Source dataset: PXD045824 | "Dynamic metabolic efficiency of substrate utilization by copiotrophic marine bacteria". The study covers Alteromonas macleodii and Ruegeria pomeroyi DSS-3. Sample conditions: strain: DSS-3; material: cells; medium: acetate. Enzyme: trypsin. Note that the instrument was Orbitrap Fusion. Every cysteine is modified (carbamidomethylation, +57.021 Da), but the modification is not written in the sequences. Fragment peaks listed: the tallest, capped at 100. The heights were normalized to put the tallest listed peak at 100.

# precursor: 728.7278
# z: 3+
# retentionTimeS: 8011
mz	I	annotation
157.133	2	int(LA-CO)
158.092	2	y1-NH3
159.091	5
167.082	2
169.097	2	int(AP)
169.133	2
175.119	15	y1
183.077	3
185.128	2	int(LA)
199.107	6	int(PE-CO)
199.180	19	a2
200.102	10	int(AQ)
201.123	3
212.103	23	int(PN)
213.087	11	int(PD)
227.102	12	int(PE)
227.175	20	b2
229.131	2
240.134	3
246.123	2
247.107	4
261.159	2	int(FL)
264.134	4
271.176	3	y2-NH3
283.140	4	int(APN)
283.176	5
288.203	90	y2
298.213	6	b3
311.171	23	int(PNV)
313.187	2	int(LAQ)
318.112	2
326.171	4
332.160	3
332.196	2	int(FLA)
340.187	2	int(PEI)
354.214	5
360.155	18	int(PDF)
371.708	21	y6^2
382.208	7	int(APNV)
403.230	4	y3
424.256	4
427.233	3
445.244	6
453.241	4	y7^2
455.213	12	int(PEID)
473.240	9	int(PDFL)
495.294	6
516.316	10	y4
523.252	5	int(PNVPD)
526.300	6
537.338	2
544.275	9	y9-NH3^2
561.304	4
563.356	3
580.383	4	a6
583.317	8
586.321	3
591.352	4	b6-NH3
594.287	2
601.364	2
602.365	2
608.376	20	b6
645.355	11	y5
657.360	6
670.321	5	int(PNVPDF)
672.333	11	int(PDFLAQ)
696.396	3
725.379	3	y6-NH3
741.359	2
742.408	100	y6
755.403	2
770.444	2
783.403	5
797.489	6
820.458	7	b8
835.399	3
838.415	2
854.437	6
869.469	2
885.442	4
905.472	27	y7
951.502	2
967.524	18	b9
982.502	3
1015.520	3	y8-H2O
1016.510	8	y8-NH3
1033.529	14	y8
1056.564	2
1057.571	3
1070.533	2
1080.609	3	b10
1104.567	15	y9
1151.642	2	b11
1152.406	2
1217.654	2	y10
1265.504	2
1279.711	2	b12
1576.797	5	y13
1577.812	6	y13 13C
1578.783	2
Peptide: LLAPNVPDFLAQYPEIDIR
Assignment confidence: near certain, 99%
Lower-ranked matches: none found
Mods: none; Precursor mass error: -0.5 ppm; Cleavages seen: 14 of 18; Taxon: Ruegeria pomeroyi; Precursor neutral mass: 2183.162 Da; Residues whose order the peaks leave open: P4-V6, P7-D8